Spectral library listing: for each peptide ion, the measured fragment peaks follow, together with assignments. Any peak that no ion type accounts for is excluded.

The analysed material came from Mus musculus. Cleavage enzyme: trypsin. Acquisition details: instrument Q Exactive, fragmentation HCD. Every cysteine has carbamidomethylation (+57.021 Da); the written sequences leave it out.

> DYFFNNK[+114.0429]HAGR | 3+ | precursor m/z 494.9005
-----
110.0710 157 = H immonium
120.0806 670 = F immonium
136.0755 365 = Y immonium
175.1186 129 = y1
232.1392 139 = y2
251.1020 1000 = a2
267.1485 118 = int(FF-CO)
279.0965 134 = b2
295.1424 42 = int(FF)
303.1768 130 = y3
398.7105 100 = y6++
440.2346 159 = y4
455.7350 188 = y7++
520.7514 91 = y8-NH3++
529.2663 302 = y8++
594.2861 46 = y9-NH3++
602.8015 263 = y9++
682.3719 41 = y5
796.4122 96 = y6
910.4537 103 = y7
-----
ID confidence: firm

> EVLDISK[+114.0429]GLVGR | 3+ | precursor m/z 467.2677
-----
102.0553 155 = a1
158.0923 71 = y1-NH3
175.1188 319 = y1
201.1230 1000 = a2
215.1141 62 = y2-NH3
229.1177 551 = b2
232.1399 448 = y2
324.1905 69 = b3-H2O
330.1784 55 = int(SK[+114.0429])
331.2074 506 = y3
372.2290 193 = y6++
415.7426 259 = y7++
439.2161 275 = b4-H2O
444.2917 192 = y4
472.2885 145 = y8++
501.3137 919 = y5
639.3369 54 = b6-H2O
743.4474 64 = y6
830.4759 424 = y7
-----
ID confidence: firm

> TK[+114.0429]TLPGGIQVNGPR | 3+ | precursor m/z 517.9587
-----
115.0500 89 = int(GG)
143.1172 138 = int(GI-CO)
155.0813 67 = int(PG)
171.1129 72 = int(GI)
175.1189 133 = y1
187.1439 361 = int(TL-CO)
197.1282 85 = int(TL-H2O)
215.1384 201 = int(TL)
255.1452 81 = y2-NH3
272.1724 94 = y2
312.1672 77 = y3-NH3
329.1923 250 = y3
344.1929 109 = b2
385.2140 68 = b7++
426.2083 149 = y4-NH3
443.2357 619 = y4
453.2471 89 = int(PGGIQ)
497.7735 84 = y10++
542.3037 854 = y5
558.3247 193 = b4
653.3373 323 = y6-NH3
670.3622 1000 = y6
741.4255 77 = a7
751.4032 212 = b7-H2O
769.4189 746 = b7
882.5074 155 = b8
897.4833 110 = y9
-----
ID confidence: firm

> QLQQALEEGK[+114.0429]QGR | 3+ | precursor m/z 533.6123
-----
175.1188 353 = y1
214.1550 168 = a2
224.1380 95 = b2-H2O
225.1234 160 = b2-NH3
232.1402 371 = y2
242.1502 130 = b2
352.1988 105 = b3-H2O
353.1820 144 = b3-NH3
360.1985 737 = y3
385.6951 127 = y6-H2O++
459.2275 154 = y7++
480.2560 216 = b4-H2O
551.2927 501 = y9++
552.2781 127 = b5-NH3
569.3105 154 = b5
602.3355 173 = y4
606.8049 118 = y10-NH3++
659.3575 1000 = y5
664.3817 169 = b6-H2O
788.4025 800 = y6
917.4447 794 = y7
1030.5183 118 = y8
-----
ID confidence: firm

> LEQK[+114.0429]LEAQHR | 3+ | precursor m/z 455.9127
-----
101.0710 282 = Q immonium
102.0550 246 = E immonium
110.0714 207 = H immonium
112.0875 50 = R-NH3 immonium
175.1186 541 = y1
215.1385 1000 = a2
243.1328 430 = b2
256.1401 180 = y4++
312.1780 317 = y2
371.1971 115 = b3
377.2045 46 = y6++
423.2076 55 = y3-NH3
440.2346 290 = y3
494.2447 57 = y4-NH3
498.2751 306 = y7++
511.2734 861 = y4
553.2961 620 = y8-H2O++
553.7914 839 = y8-NH3++
562.3032 171 = y8++
613.3292 46 = b4
617.8145 458 = y9-H2O++
622.3029 107 = y5-H2O
623.2968 55 = y5-NH3
626.8273 245 = y9++
640.3153 818 = y5
753.3997 589 = y6
-----
ID confidence: firm

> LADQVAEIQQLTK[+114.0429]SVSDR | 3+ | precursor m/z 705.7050
-----
157.1333 647 = a2
171.1129 98 = int(VA)
173.0921 58 = int(AE-CO)
175.1187 453 = y1
185.1283 713 = b2
197.1277 87 = int(LT-H2O)
201.0867 260 = int(AE)
215.1386 84 = int(LT)
242.1493 287 = int(IQ)
244.0924 758 = int(DQ)
290.1447 104 = y2
300.1544 553 = b3
315.1287 288 = int(ADQ)
343.1610 319 = int(DQV)
370.2081 64 = int(IQQ)
377.1782 422 = y3
403.2113 89 = y6++
411.1834 94 = b4-NH3
414.1991 272 = int(ADQV)
428.2112 371 = b4
453.7390 188 = y7++
476.2462 257 = y4
499.2893 98 = a5
510.2745 101 = y8++
527.2828 115 = b5
563.2784 1000 = y5
565.7912 74 = y9-NH3++
629.3292 385 = y10-H2O++
629.8231 241 = y10-NH3++
694.8755 121 = y11++
727.3585 221 = b7
794.9177 233 = y13++
795.4241 289 = y13++ isotope
805.4114 619 = y6
906.4632 993 = y7
1019.5487 792 = y8
1130.5790 208 = y9-NH3
1147.6029 707 = y9
1258.6346 109 = y10-NH3
1275.6644 647 = y10
1388.7527 242 = y11
1588.8451 103 = y13
-----
ID confidence: firm